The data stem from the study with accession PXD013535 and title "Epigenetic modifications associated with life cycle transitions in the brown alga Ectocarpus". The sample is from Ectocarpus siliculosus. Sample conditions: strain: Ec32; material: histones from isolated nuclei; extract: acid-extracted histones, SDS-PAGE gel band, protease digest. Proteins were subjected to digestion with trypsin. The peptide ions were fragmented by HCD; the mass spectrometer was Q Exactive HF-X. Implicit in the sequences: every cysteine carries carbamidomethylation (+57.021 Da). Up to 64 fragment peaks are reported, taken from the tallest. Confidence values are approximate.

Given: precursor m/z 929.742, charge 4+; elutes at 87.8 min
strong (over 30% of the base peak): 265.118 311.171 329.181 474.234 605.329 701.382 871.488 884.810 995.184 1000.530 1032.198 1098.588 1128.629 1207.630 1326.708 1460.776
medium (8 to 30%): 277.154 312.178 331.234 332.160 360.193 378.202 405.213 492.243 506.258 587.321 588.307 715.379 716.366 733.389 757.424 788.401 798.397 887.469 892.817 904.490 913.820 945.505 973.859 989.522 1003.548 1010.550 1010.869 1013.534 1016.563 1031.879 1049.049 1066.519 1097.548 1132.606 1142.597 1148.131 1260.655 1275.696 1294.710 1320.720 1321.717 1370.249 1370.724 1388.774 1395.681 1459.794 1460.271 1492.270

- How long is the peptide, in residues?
  Number of residues: 34.

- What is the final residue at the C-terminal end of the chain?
  Lysine (K)

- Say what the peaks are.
  331.234 y3 +AIK
701.382 y7
871.488 y9 +GL
1000.530 y10 +E
1128.629 y11 +K
1275.696 y12 +F
1388.774 y13 +L
1459.794 y14 +A
1013.534 y19^2+
1049.049 y20^2+ +A
1098.588 y21^2+ +V
1148.131 y22^2+ +V
1326.708 y25^2+ +PM(+15.99)L
884.810 y25^3+
913.820 y26^3+ +S
1492.270 y28^2+ +PF
995.184 y28^3+
329.181 b3 +NLT
492.243 b4 +Y
605.329 b5 +L
733.389 b6 +Q
1294.710 y25-64^2+
311.171 b3-18
474.234 b4-18
587.321 b5-18
588.307 b5-17
715.379 b6-18
716.366 b6-17
265.118 TY internal
277.154 YL internal
332.160 PFS internal
360.193 M(+15.99)LV internal
378.202 LTY internal
405.213 YLQ internal
506.258 TYLQ internal

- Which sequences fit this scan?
  * NLTYLQPFSPM(+15.99)LVVAHTNDVALFKEGLPASDAIK - very strong